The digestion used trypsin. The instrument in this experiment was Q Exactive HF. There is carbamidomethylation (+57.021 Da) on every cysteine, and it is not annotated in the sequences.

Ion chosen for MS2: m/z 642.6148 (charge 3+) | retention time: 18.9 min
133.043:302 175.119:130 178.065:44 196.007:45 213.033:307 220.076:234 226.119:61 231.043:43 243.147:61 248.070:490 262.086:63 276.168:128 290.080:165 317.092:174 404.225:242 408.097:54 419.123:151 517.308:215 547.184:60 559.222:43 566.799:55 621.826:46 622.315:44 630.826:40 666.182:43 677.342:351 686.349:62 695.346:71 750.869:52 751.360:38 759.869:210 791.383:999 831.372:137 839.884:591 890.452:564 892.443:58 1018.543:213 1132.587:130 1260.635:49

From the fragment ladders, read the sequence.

Precursor record: m/z 642.6148 | charge 3+ | neutral mass 1924.823 Da.

Here is the y series, read from the C-terminus and starting from water plus a proton (19.018):
y1 175.119: +156.101 = R
y2 276.168: +101.049 = T
y3 404.225: +128.057 = Q
y4 517.308: +113.083 = L/I
y5 677.342: +160.034 = C(+57.02)
y6 791.383: +114.041 = N
y7 890.452: +99.069 = V
y8 1018.543: +128.091 = K
y9 1132.587: +114.044 = N
y10 1260.635: +128.048 = Q
Remaining mass between the last y ion and MH+: 665.19 = an open gap

From a start of one proton (1.007), the b ions read from the N-terminal end:
b2 248.070: +247.063 = a mass that would fit C(+57.02) + S
b3 408.097: +160.027 = C(+57.02)
b5 666.182: +258.085 = a gap consistent with E + E

These singly charged ions give only part of the sequence: [247.063 Da]C[258.085 Da]QNKVNCLQTR. Each L may be isoleucine.

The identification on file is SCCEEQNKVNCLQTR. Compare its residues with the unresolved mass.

Gap 247.063 -> SC(+57.02) (247.063)
Gap 258.085 -> EE (258.085)
Peptide mass: 1924.819 Da (calculated).

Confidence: 0.99
Marked peaks:
y1: 175.12
y2: 276.17
y3: 404.23
y4: 517.31
y5: 677.34
y6: 791.38
y7: 890.45
y8: 1018.54
y9: 1132.59
y9++: 566.80
y10: 1260.64
y10++: 630.83
y11++: 695.35
y12++: 759.87
y13++: 839.88
b2: 248.07
b3: 408.10
b5: 666.18
y10-H2O++: 621.83
y10-NH3++: 622.32
y11-H2O++: 686.35
y12-H2O++: 750.87
y12-NH3++: 751.36
y13-NH3++: 831.37
b9-H2O++: 559.22
a2: 220.08
internal-NK: 243.15
internal-CE-CO: 262.09
internal-CE: 290.08
internal-CEE: 419.12
internal-CEEQ: 547.18
immonium C(cam): 133.04